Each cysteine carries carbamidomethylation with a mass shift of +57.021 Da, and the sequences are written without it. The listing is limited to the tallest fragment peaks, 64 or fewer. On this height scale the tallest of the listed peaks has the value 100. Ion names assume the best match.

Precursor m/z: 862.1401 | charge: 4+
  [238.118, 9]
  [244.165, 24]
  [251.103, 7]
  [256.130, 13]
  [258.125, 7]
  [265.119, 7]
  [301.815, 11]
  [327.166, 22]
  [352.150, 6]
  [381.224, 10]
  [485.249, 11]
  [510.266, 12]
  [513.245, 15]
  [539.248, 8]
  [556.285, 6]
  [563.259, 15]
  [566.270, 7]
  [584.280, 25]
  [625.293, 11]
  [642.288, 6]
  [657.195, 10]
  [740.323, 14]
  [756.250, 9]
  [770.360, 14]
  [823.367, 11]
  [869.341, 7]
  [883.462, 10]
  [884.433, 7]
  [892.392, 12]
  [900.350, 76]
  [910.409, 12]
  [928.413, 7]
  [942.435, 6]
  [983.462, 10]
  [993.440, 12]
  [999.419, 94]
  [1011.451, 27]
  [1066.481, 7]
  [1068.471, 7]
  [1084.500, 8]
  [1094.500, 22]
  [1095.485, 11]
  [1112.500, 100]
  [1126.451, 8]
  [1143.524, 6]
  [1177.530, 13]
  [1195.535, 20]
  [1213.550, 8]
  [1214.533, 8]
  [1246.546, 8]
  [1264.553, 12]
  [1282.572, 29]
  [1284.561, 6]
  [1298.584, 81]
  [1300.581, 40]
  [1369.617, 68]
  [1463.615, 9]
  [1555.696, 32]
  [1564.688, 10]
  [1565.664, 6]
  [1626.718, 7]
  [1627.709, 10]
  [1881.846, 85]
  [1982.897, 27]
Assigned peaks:
internal PSA-18 238.118
y2 244.165
internal YS 251.103
internal PSA 256.130
internal AW 258.125
internal YT 265.119
internal PSAA 327.166
internal YST 352.150
y3 381.224
y4 510.266
internal PSAAW 513.245
b5 563.259
internal PSAAWA 584.280
y5 625.293
y6 740.323
b7 823.367
b8-18 892.392
y7 900.350
b8 910.409
a9 983.462
b9-18 993.440
y8 999.419
b9 1011.451
a10 1084.500
b10 1112.500
b11-18 1195.535
b11 1213.550
b12-18 1282.572
y10 1298.584
b12 1300.581
y11 1369.617
y12 1555.696
b14 1564.688
y16 1881.846
y17 1982.897
Peptide call: ADYGRPYSTTTSYTPSAAWAWLVCDDEHPK (confidence 99%)
Modified residues: only the fixed ones | Intensity explained: 79% | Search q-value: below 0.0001 | Stretches of unproven order: A1-R5, P6-Y7, P15-A18, W21-L22, P29-K30

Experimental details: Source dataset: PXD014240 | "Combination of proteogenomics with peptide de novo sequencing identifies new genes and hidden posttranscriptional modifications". The sample comes from Sordaria macrospora. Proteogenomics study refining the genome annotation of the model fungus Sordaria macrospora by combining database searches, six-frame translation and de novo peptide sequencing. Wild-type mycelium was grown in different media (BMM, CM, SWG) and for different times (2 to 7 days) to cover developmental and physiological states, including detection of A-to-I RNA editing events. Experimental condition: strain: R19027 (wild type); genotype: wild type; genome: PRJNA391581; material: mycelium; time: 7 days; medium: BMM liquid medium; method: trypsin digestion, pH 8. Digestion protease: trypsin.